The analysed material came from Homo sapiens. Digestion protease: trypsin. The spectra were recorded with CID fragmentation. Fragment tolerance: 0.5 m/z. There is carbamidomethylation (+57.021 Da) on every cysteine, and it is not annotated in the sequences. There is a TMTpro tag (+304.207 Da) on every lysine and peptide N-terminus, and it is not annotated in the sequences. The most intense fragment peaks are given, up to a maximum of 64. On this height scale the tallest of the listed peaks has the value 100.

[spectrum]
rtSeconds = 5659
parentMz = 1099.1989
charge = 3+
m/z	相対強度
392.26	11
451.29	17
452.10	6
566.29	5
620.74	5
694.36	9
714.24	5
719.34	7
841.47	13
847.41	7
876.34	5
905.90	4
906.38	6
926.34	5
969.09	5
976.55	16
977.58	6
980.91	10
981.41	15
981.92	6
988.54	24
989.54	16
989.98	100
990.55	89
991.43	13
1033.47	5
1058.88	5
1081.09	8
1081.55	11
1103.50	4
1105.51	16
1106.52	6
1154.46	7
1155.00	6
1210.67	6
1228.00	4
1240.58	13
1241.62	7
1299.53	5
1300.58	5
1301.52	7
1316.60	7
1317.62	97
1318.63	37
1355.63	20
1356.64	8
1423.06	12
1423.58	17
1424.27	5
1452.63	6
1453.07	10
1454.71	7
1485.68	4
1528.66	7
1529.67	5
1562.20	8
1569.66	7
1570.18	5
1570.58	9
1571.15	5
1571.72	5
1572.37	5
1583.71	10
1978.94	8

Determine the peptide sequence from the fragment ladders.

The neutral mass calculated from the precursor m/z 1099.1989 and charge 3+ is 3294.575 Da.

The y ions, taken from the C-terminus, build up from water plus a proton (19.018):
y1 451.29: +432.27 = K(+304.21)
y2 566.29: +115.00 = D
y3 694.36: +128.07 = Q
y4 841.47: +147.11 = F
y5 988.54: +147.07 = F
y6 1103.50: +114.96 = D
y7 1240.58: +137.08 = H
y8 1355.63: +115.05 = D
y9 1454.71: +99.08 = V
y10 1583.71: +129.00 = E
y(n) 1978.94: +395.23 = a stretch of undetermined residues
From the last y ion up to MH+: 1316.64 = a stretch of undetermined residues

Beginning at a proton (1.007), read the b ions from the N-terminus:
b1 392.26: +391.25 = S with the terminal +304.21
b(n) 719.34: +327.08 = a stretch of undetermined residues
b(n) 847.41: +128.07 = Q
b(n) 976.55: +129.14 = E
b(n) 1105.51: +128.96 = E
b(n) 1317.62: +212.11 = a mass that would fit D + P, or L/I + V
b(n) 1485.68: +168.06 = a mass that would fit A + P

b 1485.68 plus y 1583.71 differs from the neutral mass plus two protons by 227.20 = a mass that would fit A + R, or L/I + N, or Q + V

These steps get as far as S<gap 327.08>QEE<gap 212.11><gap 168.06><gap 227.20>EVDHDFFQDK, leaving the gaps open.

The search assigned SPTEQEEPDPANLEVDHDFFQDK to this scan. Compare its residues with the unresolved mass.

327.08: PTE, 327.143 by calculation
212.11: PD, 212.080 by calculation
168.06: PA, 168.090 by calculation
227.20: NL, 227.127 by calculation
Calculated mass 3294.581 Da; observed 3294.575 Da.

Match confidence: 0.99
Fragment ions: y(14)++ at 989.98, b(9)+ at 1317.62, b(9)+ isotope at 1318.63, y(5)+ at 988.54, y(8)+ at 1355.63, y(1)+ at 451.29, b(22)++ at 1423.58, b(6)+ at 976.55, b(7)+ at 1105.51, y(5)+ isotope at 989.54, y(4)+ at 841.47, y(7)+ at 1240.58, b(1)+ at 392.26, y(22)++ at 1453.07, y(10)+ at 1583.71, y(14)-H2O++ at 980.91, y(3)+ at 694.36, y(8)+ isotope at 1356.64, y(14)+ at 1978.94, b(4)+ at 719.34, b(5)+ at 847.41, b(20)++ at 1301.52, b(18)++ at 1154.46, y(9)+ at 1454.71, y(7)+ isotope at 1241.62, b(7)+ isotope at 1106.52, y(12)++ at 906.38, b(6)+ isotope at 977.58, y(1)+ isotope at 452.10, b(9)-NH3+ at 1300.58, y(2)+ at 566.29, b(9)-H2O+ at 1299.53, y(7)++ at 620.74, y(6)+ at 1103.50, b(11)+ at 1485.68, b(19)++ at 1228.00